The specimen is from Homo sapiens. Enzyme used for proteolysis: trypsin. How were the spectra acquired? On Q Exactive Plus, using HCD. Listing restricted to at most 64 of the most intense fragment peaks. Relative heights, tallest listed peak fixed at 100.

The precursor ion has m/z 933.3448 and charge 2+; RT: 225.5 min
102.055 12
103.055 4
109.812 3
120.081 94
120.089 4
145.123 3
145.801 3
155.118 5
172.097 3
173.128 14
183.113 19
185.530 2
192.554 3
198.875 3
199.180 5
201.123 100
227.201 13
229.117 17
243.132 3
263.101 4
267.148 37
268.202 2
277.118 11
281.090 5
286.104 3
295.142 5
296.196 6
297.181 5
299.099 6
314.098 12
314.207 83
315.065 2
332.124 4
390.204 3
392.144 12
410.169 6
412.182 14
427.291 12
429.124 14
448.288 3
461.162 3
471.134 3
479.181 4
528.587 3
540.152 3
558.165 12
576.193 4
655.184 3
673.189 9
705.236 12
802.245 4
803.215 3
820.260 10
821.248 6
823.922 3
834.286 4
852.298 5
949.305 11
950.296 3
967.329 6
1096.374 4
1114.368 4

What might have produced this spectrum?
FFDS(ph)EDEDFEILS(ph)L (99%)

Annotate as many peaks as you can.
y2	299.10
y3	412.18
b2	295.14
b3	410.17
b6	821.25
b7	950.30
y2-H3PO4	201.12
y2-H2O	281.09
y3-H3PO4	314.21
y4-H3PO4	427.29
b6-H2O	803.22
b7-H3PO4	852.30
b8-H3PO4	967.33
a2	267.15
int(EI)	243.13
int(FD)	263.10
int(FE)	277.12
int(FEI)	390.20
int(EDF)	392.14
imm(E)	102.06
imm(F)	120.08

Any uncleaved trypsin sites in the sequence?
Missed sites: 0.